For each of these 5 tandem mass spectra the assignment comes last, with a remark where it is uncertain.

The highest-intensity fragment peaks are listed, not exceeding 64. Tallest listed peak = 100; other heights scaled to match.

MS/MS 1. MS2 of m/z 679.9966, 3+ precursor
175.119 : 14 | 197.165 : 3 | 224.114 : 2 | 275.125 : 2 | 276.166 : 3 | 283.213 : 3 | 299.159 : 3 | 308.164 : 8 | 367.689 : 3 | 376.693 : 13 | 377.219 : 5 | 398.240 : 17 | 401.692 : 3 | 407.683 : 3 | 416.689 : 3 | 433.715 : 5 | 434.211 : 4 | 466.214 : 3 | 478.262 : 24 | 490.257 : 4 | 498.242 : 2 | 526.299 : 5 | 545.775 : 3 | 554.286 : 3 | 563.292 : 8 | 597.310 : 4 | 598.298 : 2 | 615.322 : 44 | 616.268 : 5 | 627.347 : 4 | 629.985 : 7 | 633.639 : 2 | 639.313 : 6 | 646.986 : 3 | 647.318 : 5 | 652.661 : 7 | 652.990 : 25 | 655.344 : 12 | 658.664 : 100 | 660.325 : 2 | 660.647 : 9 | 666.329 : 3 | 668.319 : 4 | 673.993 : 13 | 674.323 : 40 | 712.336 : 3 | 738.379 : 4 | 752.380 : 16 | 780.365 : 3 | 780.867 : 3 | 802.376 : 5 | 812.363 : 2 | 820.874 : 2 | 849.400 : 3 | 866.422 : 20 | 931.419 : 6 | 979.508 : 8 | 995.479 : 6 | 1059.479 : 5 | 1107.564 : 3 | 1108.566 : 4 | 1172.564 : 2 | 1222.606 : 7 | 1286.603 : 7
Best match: K(cam)LDQEMEQLNHHTTTR
Chance of being right: 30%
Other candidates: KLDQEM(cam)EQLNHHTTTR (20%); (cam)-KLDQEMEQLNHHTTTR (15%); other (35%)
These differ only in where the modification sits.
Matched peaks, assuming the first:
175.119 : 14 (y1) | 197.165 : 3 (unknown) | 224.114 : 2 (unknown) | 275.125 : 2 (internal-HH) | 276.166 : 3 (y2) | 283.213 : 3 (unknown) | 299.159 : 3 (y5-H2O²⁺) | 308.164 : 8 (y5²⁺) | 367.689 : 3 (y6-H2O²⁺) | 376.693 : 13 (y6²⁺) | 377.219 : 5 (y3) | 398.240 : 17 (unknown) | 401.692 : 3 (b6²⁺) | 407.683 : 3 (unknown) | 416.689 : 3 (unknown) | 433.715 : 5 (y7²⁺) | 434.211 : 4 (unknown) | 466.214 : 3 (b7²⁺) | 478.262 : 24 (y4) | 490.257 : 4 (y8²⁺) | 498.242 : 2 (unknown) | 526.299 : 5 (unknown) | 545.775 : 3 (y9-NH3²⁺) | 554.286 : 3 (y9²⁺) | 563.292 : 8 (unknown) | 597.310 : 4 (y5-H2O) | 598.298 : 2 (y5-NH3) | 615.322 : 44 (y5) | 616.268 : 5 (unknown) | 627.347 : 4 (unknown) | 629.985 : 7 (unknown) | 633.639 : 2 (unknown) | 639.313 : 6 (unknown) | 646.986 : 3 (unknown) | 647.318 : 5 (unknown) | 652.661 : 7 (unknown) | 652.990 : 25 (unknown) | 655.344 : 12 (unknown) | 658.664 : 100 (unknown) | 660.325 : 2 (unknown) | 660.647 : 9 (unknown) | 666.329 : 3 (unknown) | 668.319 : 4 (unknown) | 673.993 : 13 (precursor-H2O³⁺) | 674.323 : 40 (precursor-NH3³⁺) | 712.336 : 3 (b11²⁺) | 738.379 : 4 (unknown) | 752.380 : 16 (y6) | 780.365 : 3 (unknown) | 780.867 : 3 (b12²⁺) | 802.376 : 5 (b6) | 812.363 : 2 (unknown) | 820.874 : 2 (unknown) | 849.400 : 3 (y7-NH3) | 866.422 : 20 (y7) | 931.419 : 6 (b7) | 979.508 : 8 (y8) | 995.479 : 6 (unknown) | 1059.479 : 5 (b8) | 1107.564 : 3 (y9) | 1108.566 : 4 (unknown) | 1172.564 : 2 (b9) | 1222.606 : 7 (unknown) | 1286.603 : 7 (b10)

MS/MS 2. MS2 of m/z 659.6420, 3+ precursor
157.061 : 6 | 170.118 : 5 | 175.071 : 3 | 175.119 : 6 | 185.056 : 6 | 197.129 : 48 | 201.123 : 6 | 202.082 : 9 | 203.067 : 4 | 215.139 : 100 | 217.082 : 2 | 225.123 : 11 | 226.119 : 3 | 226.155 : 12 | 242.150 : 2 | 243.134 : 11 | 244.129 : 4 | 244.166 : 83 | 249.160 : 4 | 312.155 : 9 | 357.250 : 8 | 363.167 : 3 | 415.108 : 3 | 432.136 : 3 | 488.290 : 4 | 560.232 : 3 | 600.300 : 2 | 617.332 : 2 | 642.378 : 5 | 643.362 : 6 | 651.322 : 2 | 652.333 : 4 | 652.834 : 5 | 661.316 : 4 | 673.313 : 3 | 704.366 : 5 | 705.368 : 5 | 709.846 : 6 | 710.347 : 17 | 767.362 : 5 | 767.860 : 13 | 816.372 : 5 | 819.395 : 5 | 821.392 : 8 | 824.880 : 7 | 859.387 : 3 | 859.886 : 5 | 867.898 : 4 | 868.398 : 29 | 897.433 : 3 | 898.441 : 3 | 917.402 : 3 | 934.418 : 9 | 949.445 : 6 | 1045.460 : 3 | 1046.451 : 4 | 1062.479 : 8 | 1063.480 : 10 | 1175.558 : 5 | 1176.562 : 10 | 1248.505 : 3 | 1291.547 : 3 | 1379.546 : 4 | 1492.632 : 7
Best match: EISNN(deam)DKLQDDSEMLPK
Chance of being right: 95%
Elemental formula: C81H133N21O34S | Theoretical neutral mass: 1975.9045 Da | Organism: Homo sapiens | Order not fixed by the main ion series: E1-I2, S3-N4, P16-K17
Matched peaks:
157.061 : 6 (unknown) | 170.118 : 5 (unknown) | 175.071 : 3 (internal-DS-CO) | 175.119 : 6 (unknown) | 185.056 : 6 (internal-DS-H2O) | 197.129 : 48 (unknown) | 201.123 : 6 (internal-IS) | 202.082 : 9 (internal-SN) | 203.067 : 4 (internal-DS) | 215.139 : 100 (a2) | 217.082 : 2 (internal-SE) | 225.123 : 11 (b2-H2O) | 226.119 : 3 (unknown) | 226.155 : 12 (y2-H2O) | 242.150 : 2 (internal-LQ) | 243.134 : 11 (b2) | 244.129 : 4 (internal-DK) | 244.166 : 83 (y2) | 249.160 : 4 (unknown) | 312.155 : 9 (b3-H2O) | 357.250 : 8 (y3) | 363.167 : 3 (unknown) | 415.108 : 3 (unknown) | 432.136 : 3 (internal-SNN(deam)D) | 488.290 : 4 (y4) | 560.232 : 3 (unknown) | 600.300 : 2 (unknown) | 617.332 : 2 (y5) | 642.378 : 5 (unknown) | 643.362 : 6 (unknown) | 651.322 : 2 (unknown) | 652.333 : 4 (y11²⁺) | 652.834 : 5 (y11²⁺+i) | 661.316 : 4 (unknown) | 673.313 : 3 (unknown) | 704.366 : 5 (y6) | 705.368 : 5 (unknown) | 709.846 : 6 (y12²⁺) | 710.347 : 17 (unknown) | 767.362 : 5 (y13²⁺) | 767.860 : 13 (unknown) | 816.372 : 5 (unknown) | 819.395 : 5 (y7) | 821.392 : 8 (unknown) | 824.880 : 7 (unknown) | 859.387 : 3 (y15-NH3²⁺) | 859.886 : 5 (y15-NH3²⁺+i) | 867.898 : 4 (y15²⁺) | 868.398 : 29 (unknown) | 897.433 : 3 (b8-H2O) | 898.441 : 3 (b8-H2O+i) | 917.402 : 3 (unknown) | 934.418 : 9 (y8) | 949.445 : 6 (unknown) | 1045.460 : 3 (y9-NH3) | 1046.451 : 4 (unknown) | 1062.479 : 8 (y9) | 1063.480 : 10 (y9+i) | 1175.558 : 5 (y10) | 1176.562 : 10 (unknown) | 1248.505 : 3 (unknown) | 1291.547 : 3 (unknown) | 1379.546 : 4 (unknown) | 1492.632 : 7 (unknown)

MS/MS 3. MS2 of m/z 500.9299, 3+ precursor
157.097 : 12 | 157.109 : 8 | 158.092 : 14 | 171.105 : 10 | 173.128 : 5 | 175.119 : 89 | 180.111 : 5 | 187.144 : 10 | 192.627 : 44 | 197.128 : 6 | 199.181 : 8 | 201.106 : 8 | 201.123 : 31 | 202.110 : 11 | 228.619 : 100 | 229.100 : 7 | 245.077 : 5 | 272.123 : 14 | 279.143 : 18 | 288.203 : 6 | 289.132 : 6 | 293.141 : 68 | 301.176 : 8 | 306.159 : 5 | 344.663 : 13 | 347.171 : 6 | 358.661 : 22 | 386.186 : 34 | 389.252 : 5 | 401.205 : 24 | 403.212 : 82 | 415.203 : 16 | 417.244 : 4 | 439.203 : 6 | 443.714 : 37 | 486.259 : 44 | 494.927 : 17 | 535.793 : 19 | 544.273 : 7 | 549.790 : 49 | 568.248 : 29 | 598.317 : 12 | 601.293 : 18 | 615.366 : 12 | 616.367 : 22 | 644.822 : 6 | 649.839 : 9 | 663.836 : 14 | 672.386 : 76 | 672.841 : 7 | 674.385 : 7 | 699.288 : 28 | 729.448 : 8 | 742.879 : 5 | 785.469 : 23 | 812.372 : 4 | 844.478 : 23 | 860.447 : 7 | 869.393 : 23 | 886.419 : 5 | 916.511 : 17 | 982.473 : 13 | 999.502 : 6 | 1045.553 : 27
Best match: (fo)-RRDEMLGLVPMR
Chance of being right: 85%
Other candidates: other (15%)
Elemental formula: C62H109N21O18S2 | Theoretical neutral mass: 1499.7701 Da | Organism: Homo sapiens | Order not fixed by the main ion series: R1-R2
Matched peaks:
157.097 : 12 (unknown) | 157.109 : 8 (a1) | 158.092 : 14 (y1-NH3) | 171.105 : 10 (b2²⁺) | 173.128 : 5 (unknown) | 175.119 : 89 (y1) | 180.111 : 5 (unknown) | 187.144 : 10 (unknown) | 192.627 : 44 (unknown) | 197.128 : 6 (internal-VP) | 199.181 : 8 (unknown) | 201.106 : 8 (internal-PM-CO) | 201.123 : 31 (unknown) | 202.110 : 11 (y3²⁺) | 228.619 : 100 (b3²⁺) | 229.100 : 7 (internal-PM) | 245.077 : 5 (internal-DE) | 272.123 : 14 (unknown) | 279.143 : 18 (unknown) | 288.203 : 6 (unknown) | 289.132 : 6 (y2-NH3) | 293.141 : 68 (b4²⁺) | 301.176 : 8 (unknown) | 306.159 : 5 (y2) | 344.663 : 13 (unknown) | 347.171 : 6 (unknown) | 358.661 : 22 (b5²⁺) | 386.186 : 34 (y3-NH3) | 389.252 : 5 (unknown) | 401.205 : 24 (unknown) | 403.212 : 82 (y3) | 415.203 : 16 (b6²⁺) | 417.244 : 4 (unknown) | 439.203 : 6 (b3-NH3) | 443.714 : 37 (b7²⁺) | 486.259 : 44 (unknown) | 494.927 : 17 (precursor-H2O³⁺) | 535.793 : 19 (unknown) | 544.273 : 7 (unknown) | 549.790 : 49 (b9²⁺) | 568.248 : 29 (b4-NH3) | 598.317 : 12 (b10²⁺) | 601.293 : 18 (unknown) | 615.366 : 12 (y5) | 616.367 : 22 (unknown) | 644.822 : 6 (unknown) | 649.839 : 9 (y11-H2O²⁺) | 663.836 : 14 (b11²⁺) | 672.386 : 76 (y6) | 672.841 : 7 (unknown) | 674.385 : 7 (unknown) | 699.288 : 28 (b5-NH3) | 729.448 : 8 (unknown) | 742.879 : 5 (unknown) | 785.469 : 23 (y7) | 812.372 : 4 (b6-NH3) | 844.478 : 23 (unknown) | 860.447 : 7 (unknown) | 869.393 : 23 (b7-NH3) | 886.419 : 5 (b7) | 916.511 : 17 (y8) | 982.473 : 13 (b8-NH3) | 999.502 : 6 (b8) | 1045.553 : 27 (y9)

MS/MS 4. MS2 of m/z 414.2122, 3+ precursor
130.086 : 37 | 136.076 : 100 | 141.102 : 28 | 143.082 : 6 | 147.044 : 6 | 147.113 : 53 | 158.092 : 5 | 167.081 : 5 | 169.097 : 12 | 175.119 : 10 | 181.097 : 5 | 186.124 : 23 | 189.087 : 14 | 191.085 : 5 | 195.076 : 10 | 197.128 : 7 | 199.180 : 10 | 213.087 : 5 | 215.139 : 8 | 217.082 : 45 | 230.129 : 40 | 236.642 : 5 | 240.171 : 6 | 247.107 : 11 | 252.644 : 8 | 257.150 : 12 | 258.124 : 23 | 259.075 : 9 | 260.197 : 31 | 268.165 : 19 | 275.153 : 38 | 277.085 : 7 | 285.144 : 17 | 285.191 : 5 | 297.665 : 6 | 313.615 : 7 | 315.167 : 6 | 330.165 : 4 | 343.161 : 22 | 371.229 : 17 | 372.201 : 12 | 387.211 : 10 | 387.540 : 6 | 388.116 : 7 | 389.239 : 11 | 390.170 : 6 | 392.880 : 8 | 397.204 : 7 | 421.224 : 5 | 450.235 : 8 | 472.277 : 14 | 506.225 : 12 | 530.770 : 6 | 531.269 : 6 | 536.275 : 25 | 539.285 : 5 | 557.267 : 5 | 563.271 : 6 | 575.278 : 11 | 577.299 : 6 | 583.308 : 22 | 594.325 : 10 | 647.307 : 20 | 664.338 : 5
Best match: VK(cam)EYQM(ox)ELK
Chance of being right: 50%
Other candidates: (cam)-VKEYQM(ox)ELK (20%); other (30%)
These differ only in where the modification sits.
Matched peaks, assuming the first:
130.086 : 37 (y1-NH3) | 136.076 : 100 (Y immonium) | 141.102 : 28 (unknown) | 143.082 : 6 (unknown) | 147.044 : 6 (unknown) | 147.113 : 53 (y1) | 158.092 : 5 (unknown) | 167.081 : 5 (unknown) | 169.097 : 12 (unknown) | 175.119 : 10 (unknown) | 181.097 : 5 (unknown) | 186.124 : 23 (unknown) | 189.087 : 14 (unknown) | 191.085 : 5 (unknown) | 195.076 : 10 (unknown) | 197.128 : 7 (unknown) | 199.180 : 10 (unknown) | 213.087 : 5 (unknown) | 215.139 : 8 (unknown) | 217.082 : 45 (unknown) | 230.129 : 40 (unknown) | 236.642 : 5 (unknown) | 240.171 : 6 (unknown) | 247.107 : 11 (unknown) | 252.644 : 8 (unknown) | 257.150 : 12 (unknown) | 258.124 : 23 (unknown) | 259.075 : 9 (unknown) | 260.197 : 31 (y2) | 268.165 : 19 (b2-NH3) | 275.153 : 38 (unknown) | 277.085 : 7 (unknown) | 285.144 : 17 (unknown) | 285.191 : 5 (b2) | 297.665 : 6 (unknown) | 313.615 : 7 (unknown) | 315.167 : 6 (unknown) | 330.165 : 4 (unknown) | 343.161 : 22 (unknown) | 371.229 : 17 (y3-H2O) | 372.201 : 12 (unknown) | 387.211 : 10 (unknown) | 387.540 : 6 (unknown) | 388.116 : 7 (unknown) | 389.239 : 11 (y3) | 390.170 : 6 (internal-M(ox)EL) | 392.880 : 8 (precursor-CH4SO³⁺) | 397.204 : 7 (b3-NH3) | 421.224 : 5 (unknown) | 450.235 : 8 (unknown) | 472.277 : 14 (y4-CH4SO) | 506.225 : 12 (unknown) | 530.770 : 6 (unknown) | 531.269 : 6 (unknown) | 536.275 : 25 (y4) | 539.285 : 5 (unknown) | 557.267 : 5 (unknown) | 563.271 : 6 (unknown) | 575.278 : 11 (unknown) | 577.299 : 6 (b4) | 583.308 : 22 (unknown) | 594.325 : 10 (unknown) | 647.307 : 20 (y5-NH3) | 664.338 : 5 (y5)

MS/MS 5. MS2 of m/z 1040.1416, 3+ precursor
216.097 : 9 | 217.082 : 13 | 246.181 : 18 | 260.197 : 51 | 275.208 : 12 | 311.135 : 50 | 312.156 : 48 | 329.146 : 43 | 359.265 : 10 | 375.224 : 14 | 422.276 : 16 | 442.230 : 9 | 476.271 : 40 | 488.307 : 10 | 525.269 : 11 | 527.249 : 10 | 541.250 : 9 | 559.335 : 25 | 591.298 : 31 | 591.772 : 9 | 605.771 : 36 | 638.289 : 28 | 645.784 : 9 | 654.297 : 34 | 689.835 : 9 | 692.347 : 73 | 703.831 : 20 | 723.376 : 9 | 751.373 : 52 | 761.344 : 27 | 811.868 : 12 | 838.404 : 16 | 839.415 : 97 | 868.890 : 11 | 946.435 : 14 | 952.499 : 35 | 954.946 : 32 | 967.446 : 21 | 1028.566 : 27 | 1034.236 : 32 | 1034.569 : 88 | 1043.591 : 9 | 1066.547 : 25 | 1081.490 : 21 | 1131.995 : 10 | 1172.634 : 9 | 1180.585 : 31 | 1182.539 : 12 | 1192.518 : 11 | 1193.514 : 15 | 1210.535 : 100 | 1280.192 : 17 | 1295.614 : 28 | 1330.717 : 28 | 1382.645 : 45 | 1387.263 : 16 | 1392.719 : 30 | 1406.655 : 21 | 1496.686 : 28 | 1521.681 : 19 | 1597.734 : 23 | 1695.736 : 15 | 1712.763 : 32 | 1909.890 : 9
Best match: N(deam)KEQHLSENEPVDTNSDNNLFTDTDLK
Chance of being right: 50%
Other candidates: NKEQ(deam)HLSENEPVDTNSDNNLFTDTDLK (40%)
These differ only in where the modification sits.
Organism: Homo sapiens
Matched peaks, assuming the first:
216.097 : 9 (internal-TN) | 217.082 : 13 (internal-SE) | 246.181 : 18 (unknown) | 260.197 : 51 (y2) | 275.208 : 12 (unknown) | 311.135 : 50 (b5-NH3²⁺) | 312.156 : 48 (internal-PVD) | 329.146 : 43 (unknown) | 359.265 : 10 (unknown) | 375.224 : 14 (y3) | 422.276 : 16 (unknown) | 442.230 : 9 (unknown) | 476.271 : 40 (y4) | 488.307 : 10 (unknown) | 525.269 : 11 (unknown) | 527.249 : 10 (internal-PVDTN) | 541.250 : 9 (b9²⁺) | 559.335 : 25 (unknown) | 591.298 : 31 (y5) | 591.772 : 9 (unknown) | 605.771 : 36 (b10²⁺) | 638.289 : 28 (b5) | 645.784 : 9 (b11-NH3²⁺) | 654.297 : 34 (b11²⁺) | 689.835 : 9 (unknown) | 692.347 : 73 (y6) | 703.831 : 20 (b12²⁺) | 723.376 : 9 (a6) | 751.373 : 52 (b6) | 761.344 : 27 (b13²⁺) | 811.868 : 12 (b14²⁺) | 838.404 : 16 (b7) | 839.415 : 97 (y7) | 868.890 : 11 (b15²⁺) | 946.435 : 14 (y17-NH3²⁺) | 952.499 : 35 (y8) | 954.946 : 32 (y17²⁺) | 967.446 : 21 (b8) | 1028.566 : 27 (unknown) | 1034.236 : 32 (unknown) | 1034.569 : 88 (unknown) | 1043.591 : 9 (unknown) | 1066.547 : 25 (y9) | 1081.490 : 21 (b9) | 1131.995 : 10 (b20-NH3²⁺) | 1172.634 : 9 (unknown) | 1180.585 : 31 (y10) | 1182.539 : 12 (a10) | 1192.518 : 11 (b10-H2O) | 1193.514 : 15 (b10-NH3) | 1210.535 : 100 (b10) | 1280.192 : 17 (unknown) | 1295.614 : 28 (y11) | 1330.717 : 28 (unknown) | 1382.645 : 45 (y12) | 1387.263 : 16 (unknown) | 1392.719 : 30 (unknown) | 1406.655 : 21 (b12) | 1496.686 : 28 (y13) | 1521.681 : 19 (b13) | 1597.734 : 23 (y14) | 1695.736 : 15 (y15-NH3) | 1712.763 : 32 (y15) | 1909.890 : 9 (unknown)

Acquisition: The analysed material came from Homo sapiens. Protease for the digest: trypsin. Tandem mass spectra were obtained on Orbitrap Exploris 480. Multiply charged fragments may be listed at their singly charged m/z, since the data were charge-deconvoluted.